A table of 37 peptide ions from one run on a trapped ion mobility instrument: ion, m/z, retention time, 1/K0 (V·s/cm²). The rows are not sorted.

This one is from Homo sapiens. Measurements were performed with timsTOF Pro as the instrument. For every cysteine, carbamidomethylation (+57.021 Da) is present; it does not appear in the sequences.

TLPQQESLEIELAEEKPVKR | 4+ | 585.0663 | 52.7 min | 0.834
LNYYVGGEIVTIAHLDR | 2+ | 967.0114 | 75.6 min | 1.259
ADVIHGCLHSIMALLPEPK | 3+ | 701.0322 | 84.5 min | 0.922
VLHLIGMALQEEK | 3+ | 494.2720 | 60.2 min | 0.785
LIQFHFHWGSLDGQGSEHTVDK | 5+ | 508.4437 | 61.7 min | 0.847
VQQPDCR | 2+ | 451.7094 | 4.5 min | 0.790
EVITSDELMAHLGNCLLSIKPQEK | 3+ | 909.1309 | 84.3 min | 1.147
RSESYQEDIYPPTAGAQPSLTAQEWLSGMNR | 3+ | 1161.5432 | 79.5 min | 1.114
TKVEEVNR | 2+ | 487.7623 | 1.6 min | 0.813
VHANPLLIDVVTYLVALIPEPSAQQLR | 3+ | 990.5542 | 114.5 min | 1.077
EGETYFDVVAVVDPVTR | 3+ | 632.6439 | 89.2 min | 0.902
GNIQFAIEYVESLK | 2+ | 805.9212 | 89.6 min | 1.071
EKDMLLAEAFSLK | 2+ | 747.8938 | 73.0 min | 1.022
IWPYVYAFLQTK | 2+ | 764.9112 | 93.7 min | 1.083
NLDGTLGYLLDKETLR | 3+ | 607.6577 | 77.6 min | 0.862
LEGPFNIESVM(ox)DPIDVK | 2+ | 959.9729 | 81.7 min | 1.161
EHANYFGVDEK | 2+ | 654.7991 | 31.7 min | 0.939
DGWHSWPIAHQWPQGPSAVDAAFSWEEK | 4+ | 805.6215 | 87.9 min | 1.069
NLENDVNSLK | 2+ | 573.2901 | 40.4 min | 0.908
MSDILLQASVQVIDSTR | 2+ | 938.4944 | 91.9 min | 1.147
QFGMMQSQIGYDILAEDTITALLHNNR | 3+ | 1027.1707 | 105.1 min | 1.208
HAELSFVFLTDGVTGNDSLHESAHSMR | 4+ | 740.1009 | 68.3 min | 1.030
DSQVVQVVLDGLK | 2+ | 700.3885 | 82.3 min | 0.999
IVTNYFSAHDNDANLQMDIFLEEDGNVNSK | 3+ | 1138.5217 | 82.9 min | 1.093
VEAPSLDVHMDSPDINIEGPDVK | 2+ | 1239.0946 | 72.1 min | 1.338
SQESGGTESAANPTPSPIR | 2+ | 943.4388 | 33.1 min | 1.070
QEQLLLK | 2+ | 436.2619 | 35.8 min | 0.828
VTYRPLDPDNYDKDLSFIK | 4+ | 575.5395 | 68.9 min | 0.897
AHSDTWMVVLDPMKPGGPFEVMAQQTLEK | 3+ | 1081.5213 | 95.2 min | 1.138
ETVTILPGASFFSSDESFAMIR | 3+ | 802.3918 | 102.6 min | 1.012
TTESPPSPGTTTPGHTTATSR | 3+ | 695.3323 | 25.5 min | 0.880
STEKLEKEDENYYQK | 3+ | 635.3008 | 23.5 min | 0.889
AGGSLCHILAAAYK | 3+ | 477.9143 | 51.5 min | 0.775
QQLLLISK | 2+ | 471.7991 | 49.1 min | 0.848
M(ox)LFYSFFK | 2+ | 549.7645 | 76.1 min | 0.868
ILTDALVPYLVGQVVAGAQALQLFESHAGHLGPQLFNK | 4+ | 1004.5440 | 114.2 min | 1.159
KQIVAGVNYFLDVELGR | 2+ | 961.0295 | 79.6 min | 1.183